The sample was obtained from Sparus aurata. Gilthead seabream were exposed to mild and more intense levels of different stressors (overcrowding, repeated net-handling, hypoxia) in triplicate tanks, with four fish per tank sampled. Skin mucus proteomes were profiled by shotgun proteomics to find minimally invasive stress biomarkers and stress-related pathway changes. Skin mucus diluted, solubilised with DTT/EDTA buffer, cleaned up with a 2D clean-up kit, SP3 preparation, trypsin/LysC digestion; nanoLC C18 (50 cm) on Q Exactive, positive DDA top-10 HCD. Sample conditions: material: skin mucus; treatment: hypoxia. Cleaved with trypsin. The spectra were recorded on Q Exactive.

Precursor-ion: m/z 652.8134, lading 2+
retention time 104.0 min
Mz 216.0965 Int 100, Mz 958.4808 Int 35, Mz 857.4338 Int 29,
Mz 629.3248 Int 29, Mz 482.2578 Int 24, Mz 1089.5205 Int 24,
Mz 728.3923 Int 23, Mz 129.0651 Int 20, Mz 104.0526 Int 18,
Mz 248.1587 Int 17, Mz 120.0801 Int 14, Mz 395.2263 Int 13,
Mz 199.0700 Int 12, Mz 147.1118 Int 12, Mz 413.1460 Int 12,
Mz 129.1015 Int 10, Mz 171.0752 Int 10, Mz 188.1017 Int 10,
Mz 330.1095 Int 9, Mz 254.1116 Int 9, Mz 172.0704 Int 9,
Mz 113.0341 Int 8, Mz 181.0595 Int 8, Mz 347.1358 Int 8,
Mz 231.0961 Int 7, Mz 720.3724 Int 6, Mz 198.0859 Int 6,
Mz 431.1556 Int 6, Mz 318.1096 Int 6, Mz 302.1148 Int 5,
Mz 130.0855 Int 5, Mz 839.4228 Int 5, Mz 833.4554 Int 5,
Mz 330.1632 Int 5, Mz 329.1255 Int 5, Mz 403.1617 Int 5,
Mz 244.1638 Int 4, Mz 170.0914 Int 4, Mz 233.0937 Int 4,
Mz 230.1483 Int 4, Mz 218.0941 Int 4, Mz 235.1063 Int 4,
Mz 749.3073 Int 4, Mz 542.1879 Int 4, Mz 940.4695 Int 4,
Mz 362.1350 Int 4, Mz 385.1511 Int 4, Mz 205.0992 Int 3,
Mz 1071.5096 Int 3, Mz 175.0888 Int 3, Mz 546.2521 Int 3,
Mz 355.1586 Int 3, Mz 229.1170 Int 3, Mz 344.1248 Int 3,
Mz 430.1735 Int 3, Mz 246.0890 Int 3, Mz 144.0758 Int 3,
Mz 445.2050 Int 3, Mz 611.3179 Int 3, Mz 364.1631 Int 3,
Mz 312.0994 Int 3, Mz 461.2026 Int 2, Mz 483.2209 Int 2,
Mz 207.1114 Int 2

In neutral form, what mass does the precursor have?
Take the m/z, subtract 1.00728, multiply what remains by 2, and you get 1303.612 Da.

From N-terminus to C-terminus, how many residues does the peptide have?
Its length is 11 residues.

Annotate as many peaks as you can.
147.11 y1 +K
248.16 y2 +T
395.23 y3 +F
482.26 y4 +S
629.32 y5 +F
728.39 y6 +V
857.43 y7 +E
958.48 y8 +T
1089.52 y9 +M
216.10 b2 +TN
347.14 b3 +M
129.10 y1-H2O
130.09 y1-NH3
230.15 y2-H2O
611.32 y5-H2O
839.42 y7-H2O
940.47 y8-H2O
1071.51 y9-H2O
198.09 b2-H2O
199.07 b2-NH3
329.13 b3-H2O
330.11 b3-NH3
430.17 b4-H2O
431.16 b4-NH3
188.10 a2
205.10 internal-MT-CO
207.11 internal-FS-CO
218.09 internal-NM-CO
229.12 internal-EV
231.10 internal-TE
233.09 internal-MT
235.11 internal-FS
246.09 internal-NM
330.16 internal-TEV
344.12 internal-MTE-H2O
362.14 internal-MTE
461.20 internal-MTEV
483.22 internal-FSFT
104.05 immonium M
120.08 immonium F

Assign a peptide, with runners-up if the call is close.
TNMTEVFSFTK
Chance of being right: 99%

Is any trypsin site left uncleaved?
No site was missed.

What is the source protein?
Bryoporin-like (LOC115571286, A0A671XID9), residues 53 to 63.